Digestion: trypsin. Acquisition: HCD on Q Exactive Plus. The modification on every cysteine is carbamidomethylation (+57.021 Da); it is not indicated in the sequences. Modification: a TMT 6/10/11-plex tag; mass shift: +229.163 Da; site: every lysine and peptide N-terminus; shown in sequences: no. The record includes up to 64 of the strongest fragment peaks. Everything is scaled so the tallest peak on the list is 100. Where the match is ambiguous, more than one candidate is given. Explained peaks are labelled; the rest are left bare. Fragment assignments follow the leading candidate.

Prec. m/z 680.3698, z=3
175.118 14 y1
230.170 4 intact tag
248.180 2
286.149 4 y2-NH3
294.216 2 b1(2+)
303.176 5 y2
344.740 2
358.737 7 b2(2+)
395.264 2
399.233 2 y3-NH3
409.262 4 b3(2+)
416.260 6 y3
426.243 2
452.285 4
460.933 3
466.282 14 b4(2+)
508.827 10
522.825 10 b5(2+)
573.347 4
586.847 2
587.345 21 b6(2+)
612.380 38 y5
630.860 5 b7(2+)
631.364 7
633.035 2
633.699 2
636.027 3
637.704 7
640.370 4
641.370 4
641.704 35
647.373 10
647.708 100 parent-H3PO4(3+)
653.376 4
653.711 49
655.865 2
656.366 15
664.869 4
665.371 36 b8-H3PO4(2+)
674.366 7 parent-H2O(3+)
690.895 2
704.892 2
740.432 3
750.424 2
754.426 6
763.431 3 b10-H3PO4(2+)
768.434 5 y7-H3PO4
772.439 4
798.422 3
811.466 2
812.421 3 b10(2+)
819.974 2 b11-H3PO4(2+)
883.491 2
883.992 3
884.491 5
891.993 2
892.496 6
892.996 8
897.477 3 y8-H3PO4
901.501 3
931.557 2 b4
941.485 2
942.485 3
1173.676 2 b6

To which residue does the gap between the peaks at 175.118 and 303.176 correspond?
Measured gap 128.058 versus residue mass 128.059: a match to glutamine (Q).

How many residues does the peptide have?
A total of 13 residues.

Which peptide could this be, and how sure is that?
KETNLESS(ph)PVIQR (98%)

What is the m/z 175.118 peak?
Peak at m/z 175.118, assigned y1: the last residue (R), charge 1+.